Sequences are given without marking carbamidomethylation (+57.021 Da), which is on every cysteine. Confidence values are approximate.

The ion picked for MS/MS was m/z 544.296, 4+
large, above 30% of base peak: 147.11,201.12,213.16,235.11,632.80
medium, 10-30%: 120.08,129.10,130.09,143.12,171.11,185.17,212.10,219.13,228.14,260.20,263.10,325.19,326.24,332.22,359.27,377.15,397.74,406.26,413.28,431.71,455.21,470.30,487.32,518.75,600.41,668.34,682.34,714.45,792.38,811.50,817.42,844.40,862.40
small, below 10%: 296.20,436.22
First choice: DFNAPKHPEIDVPNLQVIK - 0.99
Modified residues: none
Molecular formula: C99H156N26O29
Monoisotopic mass: 2173.1532 Da
Matched intensity: 73%
Bond coverage: 11 of 18
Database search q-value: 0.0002
Order taken from the database: D1-F2, A4-E9, I10-D11
Fragment assignments:
120.08 → immonium F
129.10 → y(1)-H2O
130.09 → y(1)-NH3
147.11 → y(1)
185.17 → VI-CO internal
212.10 → PN internal
213.16 → VI internal
228.14 → NL internal
235.11 → a(2)
260.20 → y(2)
263.10 → b(2)
325.19 → PNL internal
359.27 → y(3)
377.15 → b(3)
397.74 → y(7)-NH3^2+
406.26 → y(7)^2+
455.21 → PEID internal
470.30 → y(4)-NH3
487.32 → y(4)
518.75 → b(9)^2+
600.41 → y(5)
632.80 → b(11)^2+
682.34 → b(12)^2+
714.45 → y(6)
792.38 → b(7)-H2O
811.50 → y(7)

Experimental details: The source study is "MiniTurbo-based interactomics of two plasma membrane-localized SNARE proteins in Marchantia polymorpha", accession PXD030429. Origin (species): Marchantia polymorpha. The enzyme used for digestion was trypsin. Fragment spectra were generated by HCD and measured on Q Exactive.